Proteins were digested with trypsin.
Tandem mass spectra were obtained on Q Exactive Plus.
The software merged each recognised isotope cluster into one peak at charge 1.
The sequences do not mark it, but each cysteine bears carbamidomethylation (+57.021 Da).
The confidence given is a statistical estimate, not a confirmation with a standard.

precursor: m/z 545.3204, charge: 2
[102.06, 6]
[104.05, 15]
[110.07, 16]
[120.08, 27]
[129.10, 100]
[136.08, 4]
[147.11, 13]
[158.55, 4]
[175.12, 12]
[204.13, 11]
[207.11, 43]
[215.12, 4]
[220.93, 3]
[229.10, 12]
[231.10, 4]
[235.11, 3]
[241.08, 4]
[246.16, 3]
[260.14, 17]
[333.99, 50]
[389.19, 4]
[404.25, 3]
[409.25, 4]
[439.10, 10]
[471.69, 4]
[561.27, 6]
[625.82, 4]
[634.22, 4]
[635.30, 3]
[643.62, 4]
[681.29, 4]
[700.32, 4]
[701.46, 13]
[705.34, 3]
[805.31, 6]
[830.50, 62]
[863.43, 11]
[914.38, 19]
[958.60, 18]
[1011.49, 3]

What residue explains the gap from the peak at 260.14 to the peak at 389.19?
The gap is 129.05, which matches glutamate (E), residue mass 129.04.

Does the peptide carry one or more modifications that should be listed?
None to report.

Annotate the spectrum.
y1 at 147.11, y2 at 204.13, y4 at 404.25, y7 at 701.46, y8 at 830.50, y9 at 958.60, b2 at 260.14, b3 at 389.19, y1-H2O at 129.10, imm(E) at 102.06, imm(M) at 104.05

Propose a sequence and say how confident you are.
MKEALLSIGK
Probability correct: 99%

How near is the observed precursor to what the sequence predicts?
A theoretical m/z of 545.3205 puts the error at -0.1 ppm.